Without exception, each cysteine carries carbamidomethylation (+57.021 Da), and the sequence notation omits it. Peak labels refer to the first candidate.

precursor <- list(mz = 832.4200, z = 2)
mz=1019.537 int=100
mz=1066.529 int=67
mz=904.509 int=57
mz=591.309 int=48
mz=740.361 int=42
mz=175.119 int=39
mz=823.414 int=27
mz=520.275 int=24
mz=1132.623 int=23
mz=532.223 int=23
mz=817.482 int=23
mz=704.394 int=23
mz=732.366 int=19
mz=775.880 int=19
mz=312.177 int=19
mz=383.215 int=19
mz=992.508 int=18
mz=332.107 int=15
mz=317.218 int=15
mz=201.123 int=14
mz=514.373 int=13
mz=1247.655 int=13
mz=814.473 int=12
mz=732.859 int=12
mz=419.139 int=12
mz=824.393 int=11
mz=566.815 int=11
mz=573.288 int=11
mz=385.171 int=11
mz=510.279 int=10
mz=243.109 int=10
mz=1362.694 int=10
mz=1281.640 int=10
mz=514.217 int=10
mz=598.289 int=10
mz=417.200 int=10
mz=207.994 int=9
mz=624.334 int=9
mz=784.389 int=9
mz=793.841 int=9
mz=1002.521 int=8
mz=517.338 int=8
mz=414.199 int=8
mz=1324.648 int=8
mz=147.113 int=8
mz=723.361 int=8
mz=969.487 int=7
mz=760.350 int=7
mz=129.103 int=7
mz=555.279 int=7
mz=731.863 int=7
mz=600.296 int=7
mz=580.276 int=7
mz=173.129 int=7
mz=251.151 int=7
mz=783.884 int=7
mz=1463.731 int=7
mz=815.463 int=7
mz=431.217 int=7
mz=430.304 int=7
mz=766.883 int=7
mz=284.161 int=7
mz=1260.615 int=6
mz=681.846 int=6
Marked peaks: {"y1 +R": 175.119, "y2 +H": 312.177, "y3 +A": 383.215, "y4 +H": 520.275, "y5 +A": 591.309, "y6 +I": 704.394, "y7 +L": 817.482, "y8 +S": 904.509, "y9 +N[Deamidated]": 1019.537, "y9^2": 510.279, "y10 +L": 1132.623, "y10^2": 566.815, "y11 +D": 1247.655, "y11^2": 624.334, "y12 +D": 1362.694, "y12^2": 681.846, "y13 +T": 1463.731, "y13^2": 732.366, "y14^2 +S": 775.880, "b2 +LS": 201.123, "b4 +TD": 417.200, "b5 +D": 532.223, "b7 +LN[Deamidated]": 760.350, "b12": 1281.640, "y9-NH3": 1002.521, "y13-H2O^2": 723.361, "y14-H2O^2": 766.883, "b3-H2O": 284.161, "b5-H2O": 514.217, "a2": 173.129, "p-H2O^2": 823.414, "internal TDD": 332.107, "internal STDD": 419.139}
Matches:
1. LSTDDLN[Deamidated]SLIAHAHR (confidence 99%)
Modified residues: deamidation on N7; Formula: C70H114N22O25; Monoisotopic mass: 1662.8325 Da; Error: -4.3 ppm; Matched intensity: 63%; Protein match: MICOS complex subunit MIC60 (IMMT, Q16891); Location: 396-410; Species: Homo sapiens; Precursor neutral mass: 1662.825 Da

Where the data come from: Organism: Homo sapiens. Recorded for this sample: run type: fraction series; strain: HEK293; material: cells; fraction: 09. Proteins were proteolysed with trypsin. The technique used to fragment the peptides was HCD.